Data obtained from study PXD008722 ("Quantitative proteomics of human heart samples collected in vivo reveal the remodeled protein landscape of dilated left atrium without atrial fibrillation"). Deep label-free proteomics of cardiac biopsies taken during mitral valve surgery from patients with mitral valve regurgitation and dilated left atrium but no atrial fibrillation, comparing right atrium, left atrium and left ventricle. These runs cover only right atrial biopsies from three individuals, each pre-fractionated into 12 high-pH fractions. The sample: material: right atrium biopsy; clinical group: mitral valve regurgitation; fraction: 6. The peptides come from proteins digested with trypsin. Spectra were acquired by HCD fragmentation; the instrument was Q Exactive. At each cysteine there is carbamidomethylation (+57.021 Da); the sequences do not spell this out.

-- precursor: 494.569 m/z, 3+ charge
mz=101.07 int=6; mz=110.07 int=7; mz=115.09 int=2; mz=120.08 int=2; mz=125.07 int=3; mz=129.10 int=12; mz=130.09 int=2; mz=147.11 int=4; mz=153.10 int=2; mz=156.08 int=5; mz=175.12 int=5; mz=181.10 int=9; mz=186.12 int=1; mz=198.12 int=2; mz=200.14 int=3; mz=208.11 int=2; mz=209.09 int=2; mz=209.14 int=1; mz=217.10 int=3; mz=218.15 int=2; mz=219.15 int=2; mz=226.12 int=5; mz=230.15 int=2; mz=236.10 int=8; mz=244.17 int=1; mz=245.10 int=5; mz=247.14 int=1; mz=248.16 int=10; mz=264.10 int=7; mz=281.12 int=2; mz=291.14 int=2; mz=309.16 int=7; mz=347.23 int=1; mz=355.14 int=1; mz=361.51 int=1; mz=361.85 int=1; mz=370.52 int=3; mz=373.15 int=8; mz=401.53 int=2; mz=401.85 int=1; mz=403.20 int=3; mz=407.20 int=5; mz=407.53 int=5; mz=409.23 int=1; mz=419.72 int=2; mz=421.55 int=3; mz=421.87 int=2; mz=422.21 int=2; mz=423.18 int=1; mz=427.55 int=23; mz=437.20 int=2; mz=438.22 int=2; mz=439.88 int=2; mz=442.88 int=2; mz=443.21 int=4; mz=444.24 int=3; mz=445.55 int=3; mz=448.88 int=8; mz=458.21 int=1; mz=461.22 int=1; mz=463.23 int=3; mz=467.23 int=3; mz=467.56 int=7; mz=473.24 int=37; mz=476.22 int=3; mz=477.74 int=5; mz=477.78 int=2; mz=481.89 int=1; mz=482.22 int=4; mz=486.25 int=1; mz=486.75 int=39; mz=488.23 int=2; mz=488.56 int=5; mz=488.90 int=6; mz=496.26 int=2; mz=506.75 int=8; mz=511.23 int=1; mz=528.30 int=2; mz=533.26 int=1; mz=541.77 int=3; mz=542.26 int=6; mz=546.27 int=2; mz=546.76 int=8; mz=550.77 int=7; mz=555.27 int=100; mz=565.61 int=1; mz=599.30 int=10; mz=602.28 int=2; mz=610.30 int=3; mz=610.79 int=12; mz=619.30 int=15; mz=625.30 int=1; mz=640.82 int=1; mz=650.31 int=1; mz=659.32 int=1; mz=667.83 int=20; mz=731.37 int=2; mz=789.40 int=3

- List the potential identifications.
  M[Oxidation]PQPSSGRESPRH
How sure: firm
Runners-up: none

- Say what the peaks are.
  101.07: imm Q
110.07: imm H
156.08: y1
181.10: b2-CH4SO
217.10: a2
245.10: b2
309.16: b3-CH4SO
355.14: b3-H2O
370.52: y10 3+
373.15: b3
409.23: y3
419.72: y7 2+
445.55: y12 3+
463.23: y8 2+
473.24: p-CH4SO 3+
488.56: p-H2O 3+
488.90: p-NH3 3+
496.26: y4
506.75: y9 2+
546.27: y10-H2O 2+
546.76: y10-NH3 2+
555.27: y10 2+
610.30: y11-H2O 2+
610.79: y11-NH3 2+
619.30: y11 2+
625.30: y5
659.32: y12-NH3 2+
667.83: y12 2+